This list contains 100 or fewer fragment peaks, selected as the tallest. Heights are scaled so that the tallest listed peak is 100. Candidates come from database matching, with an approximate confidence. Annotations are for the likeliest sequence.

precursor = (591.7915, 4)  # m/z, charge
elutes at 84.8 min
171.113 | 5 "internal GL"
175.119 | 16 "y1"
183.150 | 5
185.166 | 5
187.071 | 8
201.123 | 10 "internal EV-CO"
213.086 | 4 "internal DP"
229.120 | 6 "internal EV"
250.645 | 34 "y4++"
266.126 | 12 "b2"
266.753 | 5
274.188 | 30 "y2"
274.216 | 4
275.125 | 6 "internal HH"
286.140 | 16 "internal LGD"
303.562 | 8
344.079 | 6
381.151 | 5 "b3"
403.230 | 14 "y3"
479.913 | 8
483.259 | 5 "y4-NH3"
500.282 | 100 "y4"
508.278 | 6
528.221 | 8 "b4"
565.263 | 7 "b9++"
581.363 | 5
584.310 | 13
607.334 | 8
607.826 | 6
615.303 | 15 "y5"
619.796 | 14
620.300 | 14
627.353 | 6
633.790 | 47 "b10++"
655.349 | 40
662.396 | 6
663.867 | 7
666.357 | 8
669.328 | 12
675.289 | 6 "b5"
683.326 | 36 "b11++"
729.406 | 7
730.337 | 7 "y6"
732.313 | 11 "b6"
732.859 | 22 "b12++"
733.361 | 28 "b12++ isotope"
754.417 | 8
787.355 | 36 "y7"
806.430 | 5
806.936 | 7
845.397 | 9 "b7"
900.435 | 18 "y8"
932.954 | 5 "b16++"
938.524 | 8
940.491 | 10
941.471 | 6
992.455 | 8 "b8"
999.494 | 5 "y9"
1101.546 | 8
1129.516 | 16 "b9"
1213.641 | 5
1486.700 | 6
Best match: HQDFFGLFHHVVLGDDPEVR (0.99)
Mods: none
Chemical formula: C109H154N30O30
Calculated mass: 2363.1447 Da
Precursor error: -3.3 ppm
Matched intensity: 68%
Cleavages seen: 18 of 19
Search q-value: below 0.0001
Source protein: Pseudouridine 5'-phosphatase (PUDP, A0AAA9TKF0)
Location: 241-260
Neutral mass: 2363.137 Da
Order taken from the database: H1-Q2

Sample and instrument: Sampled organism(s): Bos taurus. The sample: strain: German Holstein; material: kidney cortex and medulla; medium: total mixed ration, 15% crude protein. The peptides result from digestion with trypsin. Which instrument? Q Exactive HF.